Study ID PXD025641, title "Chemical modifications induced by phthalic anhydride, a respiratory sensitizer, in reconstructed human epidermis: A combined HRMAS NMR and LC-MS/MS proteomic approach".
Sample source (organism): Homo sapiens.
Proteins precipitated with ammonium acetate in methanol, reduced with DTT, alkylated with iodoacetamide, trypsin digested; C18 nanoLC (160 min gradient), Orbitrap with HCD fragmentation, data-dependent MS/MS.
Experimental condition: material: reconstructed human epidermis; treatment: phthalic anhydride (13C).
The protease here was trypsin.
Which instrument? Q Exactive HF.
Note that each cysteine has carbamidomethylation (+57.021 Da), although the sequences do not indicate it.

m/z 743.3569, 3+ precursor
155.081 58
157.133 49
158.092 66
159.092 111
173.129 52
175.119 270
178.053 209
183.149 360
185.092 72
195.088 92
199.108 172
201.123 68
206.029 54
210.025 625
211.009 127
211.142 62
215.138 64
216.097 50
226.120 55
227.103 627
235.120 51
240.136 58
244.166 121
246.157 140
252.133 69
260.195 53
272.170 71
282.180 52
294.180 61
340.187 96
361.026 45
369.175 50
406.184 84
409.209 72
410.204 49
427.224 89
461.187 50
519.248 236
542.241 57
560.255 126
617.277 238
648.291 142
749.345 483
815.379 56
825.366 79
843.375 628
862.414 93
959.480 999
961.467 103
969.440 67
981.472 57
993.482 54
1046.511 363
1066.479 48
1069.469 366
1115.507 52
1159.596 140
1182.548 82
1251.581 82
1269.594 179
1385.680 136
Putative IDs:
1. HGGPGPGGPEPELSPITEGSEAR [0.99]
Modified residues: none
Formula: C94H146N28O35
Monoisotopic mass: 2227.0505 Da
Mass error: -0.7 ppm
Cleavages seen: 14 of 22
Protein: RelA-associated inhibitor (PPP1R13L, Q8WUF5)
Organism: Homo sapiens
Measured neutral mass: 2227.049 Da
Peak annotations: 959.48 = y9, 843.38 = b10, 227.10 = int. PE, 749.35 = y7, 1069.47 = b12, 1046.51 = y10, 183.15 = int. PI-CO, 175.12 = y1, 617.28 = b8, 519.25 = y5, 1269.59 = b14, 199.11 = int. PE-CO, 648.29 = y6, 1159.60 = y11, 246.16 = y2, 1385.68 = y13, 560.26 = b7, 340.19 = int. PEL, 862.41 = y8, 195.09 = b2, 406.18 = b5, 1182.55 = b13, 1251.58 = b14-H2O, 825.37 = b10-H2O, 185.09 = int. SP, 252.13 = int. PGP, 201.12 = int. LS, 158.09 = y1-NH3, 215.14 = int. IT, 211.14 = int. PI, 155.08 = int. GP, 542.24 = b7-H2O, 815.38 = a10, 173.13 = int. LS-CO